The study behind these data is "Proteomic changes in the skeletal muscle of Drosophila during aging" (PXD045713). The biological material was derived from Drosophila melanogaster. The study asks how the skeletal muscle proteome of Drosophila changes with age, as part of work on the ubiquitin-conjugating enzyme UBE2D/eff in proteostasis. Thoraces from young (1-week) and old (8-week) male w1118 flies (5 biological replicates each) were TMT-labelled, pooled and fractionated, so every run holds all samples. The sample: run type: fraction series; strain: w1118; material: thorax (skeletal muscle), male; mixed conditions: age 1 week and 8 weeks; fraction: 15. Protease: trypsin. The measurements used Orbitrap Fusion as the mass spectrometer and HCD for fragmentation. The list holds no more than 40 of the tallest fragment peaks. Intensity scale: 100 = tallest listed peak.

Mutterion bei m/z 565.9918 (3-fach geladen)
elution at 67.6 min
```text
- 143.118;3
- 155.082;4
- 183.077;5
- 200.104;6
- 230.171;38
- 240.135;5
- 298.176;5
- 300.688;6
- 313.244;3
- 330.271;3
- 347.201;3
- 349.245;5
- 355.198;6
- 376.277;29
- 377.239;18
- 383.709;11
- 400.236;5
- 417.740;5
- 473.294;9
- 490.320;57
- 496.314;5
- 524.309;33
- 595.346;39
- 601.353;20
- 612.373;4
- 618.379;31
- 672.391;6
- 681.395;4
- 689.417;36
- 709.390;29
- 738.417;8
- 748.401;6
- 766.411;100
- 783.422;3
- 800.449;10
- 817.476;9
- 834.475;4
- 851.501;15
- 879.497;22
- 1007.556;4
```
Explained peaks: {"int. QA": 200.104, "cleaved tag": 230.171, "a1+": 349.245, "y1+": 376.277, "b1+": 377.239, "y2-NH3+": 473.294, "y2+": 490.320, "a2+": 496.314, "b2+": 524.309, "b3+": 595.346, "y3-NH3+": 601.353, "y3+": 618.379, "y4-NH3+": 672.391, "a4+": 681.395, "y4+": 689.417, "b4+": 709.390, "a5+": 738.417, "b5-H2O+": 748.401, "b5+": 766.411, "y5-NH3+": 800.449, "y5+": 817.476, "a6+": 851.501, "b6+": 879.497, "b7+": 1007.556}
Proposed peptide: (tmt)-FFANGLQAQNK(tmt) (confident)
PTMs: a TMT 6/10/11-plex tag on the N-terminus and a TMT 6/10/11-plex tag on K11 | Molecular formula: C72[13C]8H124N18[15N]2O20 | Theoretical neutral mass: 1694.9510 Da | Matched intensity: 87% | Bonds covered: 10 of 10 | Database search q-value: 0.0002 | Precursor neutral mass: 1694.954 Da | Stretches of unproven order: none